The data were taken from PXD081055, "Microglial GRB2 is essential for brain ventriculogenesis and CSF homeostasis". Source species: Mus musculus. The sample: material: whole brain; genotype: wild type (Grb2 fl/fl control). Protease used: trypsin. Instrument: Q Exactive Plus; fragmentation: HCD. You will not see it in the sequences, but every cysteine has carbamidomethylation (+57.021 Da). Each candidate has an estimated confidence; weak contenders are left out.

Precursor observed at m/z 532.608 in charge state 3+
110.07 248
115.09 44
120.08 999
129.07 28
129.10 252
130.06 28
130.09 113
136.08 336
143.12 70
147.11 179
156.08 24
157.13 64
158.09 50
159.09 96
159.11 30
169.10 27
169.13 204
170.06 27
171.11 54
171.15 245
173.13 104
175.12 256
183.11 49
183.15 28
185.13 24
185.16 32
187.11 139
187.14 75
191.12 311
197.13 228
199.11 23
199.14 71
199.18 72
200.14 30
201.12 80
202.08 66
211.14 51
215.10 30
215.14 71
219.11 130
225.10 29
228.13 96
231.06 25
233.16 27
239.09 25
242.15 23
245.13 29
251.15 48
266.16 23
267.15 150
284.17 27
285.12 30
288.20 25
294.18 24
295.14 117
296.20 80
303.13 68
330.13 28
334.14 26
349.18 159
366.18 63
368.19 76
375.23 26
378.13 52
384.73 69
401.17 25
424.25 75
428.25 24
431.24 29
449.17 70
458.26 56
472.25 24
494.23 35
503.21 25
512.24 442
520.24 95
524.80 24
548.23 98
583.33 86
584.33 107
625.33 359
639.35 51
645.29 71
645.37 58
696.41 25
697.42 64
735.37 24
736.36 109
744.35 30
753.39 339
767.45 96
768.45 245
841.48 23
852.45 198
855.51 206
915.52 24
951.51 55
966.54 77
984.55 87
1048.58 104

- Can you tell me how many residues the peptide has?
  Length: 14 residues.

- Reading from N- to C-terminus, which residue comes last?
  R = arginine.

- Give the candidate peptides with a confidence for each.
  AFDDVPVVQIYSSR
Est. probability: 0.99
Not ruled out: none found

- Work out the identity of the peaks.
  120.08 is imm(F) | 136.08 is imm(Y) | 158.09 is y1-NH3 | 169.13 is internal-VP-CO | 175.12 is y1 | 187.11 is internal-DV-CO | 191.12 is a2 | 197.13 is internal-VP | 200.14 is internal-VQ-CO | 215.10 is internal-DV | 219.11 is b2 | 228.13 is internal-VQ | 231.06 is internal-DD | 242.15 is internal-QI | 245.13 is y2-NH3 | 296.20 is internal-VPV | 330.13 is internal-DDV | 334.14 is b3 | 349.18 is y3 | 368.19 is y6-H2O(2+) | 378.13 is internal-FDD | 424.25 is internal-PVVQ | 449.17 is b4 | 494.23 is y4-H2O | 512.24 is y4 | 520.24 is a5 | 524.80 is y9(2+) | 548.23 is b5 | 625.33 is y5 | 645.29 is b6 | 735.37 is y6-H2O | 736.36 is y6-NH3 | 744.35 is b7 | 753.39 is y6 | 852.45 is y7 | 951.51 is y8 | 1048.58 is y9
Likely also present: VVSNTIEPLTLFHK, charge 3, m/z 533.30; its peaks: 147.11 is y1 | 199.14 is b2 | 284.17 is y2 | 431.24 is y3 | 645.37 is y5 | 855.51 is y7 | 984.55 is y8